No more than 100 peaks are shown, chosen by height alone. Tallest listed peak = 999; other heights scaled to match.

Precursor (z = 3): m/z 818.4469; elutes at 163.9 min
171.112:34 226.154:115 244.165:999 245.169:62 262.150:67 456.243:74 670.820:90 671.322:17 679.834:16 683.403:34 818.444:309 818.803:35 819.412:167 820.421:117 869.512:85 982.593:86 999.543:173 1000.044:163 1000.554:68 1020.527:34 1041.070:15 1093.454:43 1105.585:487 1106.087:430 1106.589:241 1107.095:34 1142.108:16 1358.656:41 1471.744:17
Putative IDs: {"VATTGDDAREGLTAIISVKVPDPK": "90%"}
PTMs: none
Elemental formula: C106H181N29O37
Precursor neutral mass: 2452.319 Da
Order taken from the database: V1-A2, G5-A14, S17-V18, K19-V20, P21-D22, P23-K24
Labelled peaks: 171.112 is b2 | 226.154 is y2-H2O | 244.165 is y2 | 245.169 is y2 M+1 | 456.243 is y4 | 670.820 is b14-H2O(2+) | 671.322 is b14-H2O(2+) M+1 | 679.834 is b14(2+) | 683.403 is y6 | 818.444 is precursor(3+) | 869.512 is y8 | 982.593 is y9 | 999.543 is b20(2+) | 1000.044 is b20(2+) M+1 | 1000.554 is b20(2+) M+2 | 1041.070 is y20(2+) | 1105.585 is b22(2+) | 1106.087 is b22(2+) M+1 | 1106.589 is b22(2+) M+2 | 1107.095 is b22(2+) M+3 | 1142.108 is y22(2+) | 1358.656 is b14 | 1471.744 is b15

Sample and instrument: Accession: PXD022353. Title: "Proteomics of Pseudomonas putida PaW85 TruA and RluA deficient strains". Organism of origin: Pseudomonas putida KT2440. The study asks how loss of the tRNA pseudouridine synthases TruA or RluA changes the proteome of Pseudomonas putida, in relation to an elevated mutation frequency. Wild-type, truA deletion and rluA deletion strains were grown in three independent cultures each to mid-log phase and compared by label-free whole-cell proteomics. Experimental condition: strain: PaW85 (KT2440 isogenic); material: whole cells; genotype: wild type; medium: M9 glucose + casamino acids; time: mid-log phase. Protease: trypsin. Measured on LTQ Orbitrap XL.